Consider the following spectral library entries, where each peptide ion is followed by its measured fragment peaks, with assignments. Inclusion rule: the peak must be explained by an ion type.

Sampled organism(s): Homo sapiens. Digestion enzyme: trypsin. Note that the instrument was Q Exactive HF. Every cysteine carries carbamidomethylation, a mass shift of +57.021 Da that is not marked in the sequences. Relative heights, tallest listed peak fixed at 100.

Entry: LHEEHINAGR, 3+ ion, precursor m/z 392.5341
158.091,14 (y1-NH3);
175.119,20 (y1);
186.087,4 (int(NA));
215.113,5 (y2-NH3);
223.155,17 (a2);
232.140,7 (y2);
239.113,5 (int(HE-CO));
249.098,5 (int(HE-H2O));
251.149,36 (b2);
267.108,36 (int(HE));
303.177,24 (y3);
378.138,24 (int(HEE-H2O));
380.192,11 (b3);
396.148,18 (int(HEE));
400.191,16 (y4-NH3);
417.219,100 (y4);
454.221,5 (y8-H2O++);
463.229,4 (y8++);
509.227,6 (b4);
530.301,39 (y5);
533.209,17 (int(HEEH));
646.289,7 (b5);
667.358,13 (y6);
796.406,7 (y7);
925.439,5 (y8)
Confidence: 0.99

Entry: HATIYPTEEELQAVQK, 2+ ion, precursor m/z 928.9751
147.113,16 (y1);
181.108,47 (a2);
209.104,100 (b2);
258.143,16 (y2-NH3);
275.171,14 (y2);
292.140,18 (b3-H2O);
310.150,44 (b3);
374.240,15 (y3);
423.236,15 (b4);
445.275,17 (y4);
568.285,13 (b5-H2O);
586.300,25 (b5);
742.363,18 (b13++);
1153.522,13 (b10-H2O);
1271.627,70 (y11);
1434.686,21 (y12);
1648.834,25 (y14)
Confidence: 0.99